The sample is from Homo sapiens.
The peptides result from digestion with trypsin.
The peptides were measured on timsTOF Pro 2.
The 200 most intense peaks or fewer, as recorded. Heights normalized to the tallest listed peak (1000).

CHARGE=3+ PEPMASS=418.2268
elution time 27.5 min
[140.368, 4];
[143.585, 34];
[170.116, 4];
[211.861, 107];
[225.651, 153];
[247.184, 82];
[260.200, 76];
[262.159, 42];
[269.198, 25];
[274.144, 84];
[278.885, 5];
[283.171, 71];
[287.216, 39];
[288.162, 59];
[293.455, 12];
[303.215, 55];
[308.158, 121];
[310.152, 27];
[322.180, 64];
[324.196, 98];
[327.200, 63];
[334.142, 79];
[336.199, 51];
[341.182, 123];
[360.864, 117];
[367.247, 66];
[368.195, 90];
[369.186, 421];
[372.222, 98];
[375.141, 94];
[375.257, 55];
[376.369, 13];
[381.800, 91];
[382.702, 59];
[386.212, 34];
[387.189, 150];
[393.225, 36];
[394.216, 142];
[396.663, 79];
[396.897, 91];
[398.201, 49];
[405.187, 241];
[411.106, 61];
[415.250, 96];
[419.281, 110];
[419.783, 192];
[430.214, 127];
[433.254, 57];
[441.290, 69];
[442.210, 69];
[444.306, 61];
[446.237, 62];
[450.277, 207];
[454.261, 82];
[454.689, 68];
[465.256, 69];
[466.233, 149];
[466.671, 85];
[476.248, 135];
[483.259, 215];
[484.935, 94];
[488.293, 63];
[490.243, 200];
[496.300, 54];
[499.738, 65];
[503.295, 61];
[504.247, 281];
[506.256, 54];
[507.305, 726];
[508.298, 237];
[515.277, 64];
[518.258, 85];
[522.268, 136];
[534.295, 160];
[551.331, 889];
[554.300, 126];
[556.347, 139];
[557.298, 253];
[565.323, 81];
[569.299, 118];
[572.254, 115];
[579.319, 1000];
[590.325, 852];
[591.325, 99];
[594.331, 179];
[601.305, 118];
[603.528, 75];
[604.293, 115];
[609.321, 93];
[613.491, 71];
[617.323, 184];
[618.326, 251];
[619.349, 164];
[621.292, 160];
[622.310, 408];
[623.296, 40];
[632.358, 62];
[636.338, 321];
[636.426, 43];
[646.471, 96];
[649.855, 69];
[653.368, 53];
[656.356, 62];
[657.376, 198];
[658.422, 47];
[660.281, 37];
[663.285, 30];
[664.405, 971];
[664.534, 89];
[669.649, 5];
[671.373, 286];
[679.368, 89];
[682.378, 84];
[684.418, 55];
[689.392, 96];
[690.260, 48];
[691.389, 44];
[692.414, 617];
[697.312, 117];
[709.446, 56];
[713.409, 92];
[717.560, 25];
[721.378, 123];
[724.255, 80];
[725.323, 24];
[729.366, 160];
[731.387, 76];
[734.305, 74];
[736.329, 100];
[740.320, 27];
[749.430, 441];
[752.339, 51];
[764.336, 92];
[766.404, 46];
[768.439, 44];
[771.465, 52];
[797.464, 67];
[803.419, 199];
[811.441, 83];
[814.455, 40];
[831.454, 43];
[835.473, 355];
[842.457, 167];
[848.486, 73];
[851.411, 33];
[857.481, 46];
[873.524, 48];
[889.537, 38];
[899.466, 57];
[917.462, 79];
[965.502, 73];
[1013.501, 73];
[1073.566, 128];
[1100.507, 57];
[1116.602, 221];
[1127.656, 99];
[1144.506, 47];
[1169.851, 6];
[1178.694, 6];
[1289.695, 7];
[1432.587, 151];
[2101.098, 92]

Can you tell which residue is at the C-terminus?
Lysine (K)

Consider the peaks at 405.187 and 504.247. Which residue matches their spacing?
The gap equals 99.060 and corresponds to valine (V), which has a residue mass of 99.068.

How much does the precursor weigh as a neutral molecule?
It is 1251.659 Da, since (m/z − 1.00728) × 3 gives that value.

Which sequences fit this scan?
M(+15.99)KEVLEGFRK
Certainty: 99%

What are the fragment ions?
507.305 [y4] | 749.430 [y6] | 636.338 [y5] | 504.247 [b4] | 618.326 [y5-H2O] | 405.187 [b3] | 450.277 [y3] | 617.323 [b5] | 476.248 [a4] | 341.182 [b3-CH4SO] | 848.486 [y7] | 433.254 [y3-NH3] | 303.215 [y2] | 831.454 [y7-NH3]

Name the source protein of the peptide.
Transforming acidic coiled-coil-containing protein 2 (TACC2, O95359), residues 2842 to 2851.

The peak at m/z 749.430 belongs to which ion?
You are looking at y6 at m/z 749.430, which corresponds to the last 6 residues (LEGFRK), charge 1+.